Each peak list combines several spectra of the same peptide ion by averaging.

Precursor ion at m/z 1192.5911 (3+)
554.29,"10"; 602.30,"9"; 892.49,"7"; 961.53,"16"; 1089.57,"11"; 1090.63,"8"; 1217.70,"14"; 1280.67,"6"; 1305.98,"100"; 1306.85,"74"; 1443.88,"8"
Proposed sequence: ALYC[Carbamidomethyl]TENNPPFDNGLLNAQLLQQAKPFVDER (0.60)
Peak labels: {"961.53": "y8", "1089.57": "y9", "1090.63": "y9 M+1", "1217.70": "y10", "1305.98": "y23++", "1443.88": "y12"}

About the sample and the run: Sampled organism(s): Escherichia coli. MS/MS fragmentation: HCD. Low-resolution MS/MS; allow 0.5 m/z on fragment masses.